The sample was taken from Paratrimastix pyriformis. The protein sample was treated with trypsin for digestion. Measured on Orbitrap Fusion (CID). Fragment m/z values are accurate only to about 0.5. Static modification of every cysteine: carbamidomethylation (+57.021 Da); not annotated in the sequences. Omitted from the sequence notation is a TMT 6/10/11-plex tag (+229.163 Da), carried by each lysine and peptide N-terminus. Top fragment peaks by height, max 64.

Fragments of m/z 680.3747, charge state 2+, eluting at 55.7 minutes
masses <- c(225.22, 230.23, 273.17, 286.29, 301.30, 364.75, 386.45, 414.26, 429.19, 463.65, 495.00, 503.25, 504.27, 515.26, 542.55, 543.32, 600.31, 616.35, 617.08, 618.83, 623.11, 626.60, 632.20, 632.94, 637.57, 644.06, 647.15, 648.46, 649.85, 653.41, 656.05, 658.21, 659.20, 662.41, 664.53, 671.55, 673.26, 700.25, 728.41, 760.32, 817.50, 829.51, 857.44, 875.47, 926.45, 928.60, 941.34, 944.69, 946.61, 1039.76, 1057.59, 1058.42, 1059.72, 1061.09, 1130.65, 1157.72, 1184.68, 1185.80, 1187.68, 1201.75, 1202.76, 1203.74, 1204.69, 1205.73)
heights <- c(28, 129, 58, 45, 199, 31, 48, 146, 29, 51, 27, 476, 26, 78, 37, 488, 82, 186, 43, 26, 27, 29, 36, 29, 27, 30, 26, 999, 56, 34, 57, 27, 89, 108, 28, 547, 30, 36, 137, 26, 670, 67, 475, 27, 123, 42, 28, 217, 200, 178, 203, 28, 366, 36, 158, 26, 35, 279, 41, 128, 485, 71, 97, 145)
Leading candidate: ALEGQESIQR
Estimated probability: 0.99
Modified residues: only the fixed ones
Matched intensity: 60%
Backbone bonds with an ion: 9 of 9
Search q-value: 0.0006
Protein match: Uncharacterized protein (PAPYR_4272, A0ABQ8UNG8)
Location: 118-127
Precursor neutral mass: 1358.735 Da
Order not fixed by the main ion series: none
Explained peaks:
| m/z | ion |
|---|---|
| 817.50 | y7 |
| 671.55 | p-H2O(2+) |
| 543.32 | b3 |
| 503.25 | y4 |
| 857.44 | b6 |
| 1059.72 | y9 |
| 1185.80 | b9 |
| 944.69 | b7 |
| 1057.59 | b8 |
| 946.61 | y8 |
| 301.30 | b1 |
| 1039.76 | b8-H2O |
| 414.26 | b2 |
| 728.41 | b5 |
| 926.45 | b7-H2O |
| 600.31 | b4 |
| 515.26 | a3 |
| 829.51 | a6 |
| 273.17 | a1 |
| 386.45 | a2 |
| 286.29 | y2-NH3 |
| 928.60 | y8-H2O |
| 1058.42 | b8 13C |
| 760.32 | y6 |
| 1157.72 | a9 |
| 504.27 | y4 13C |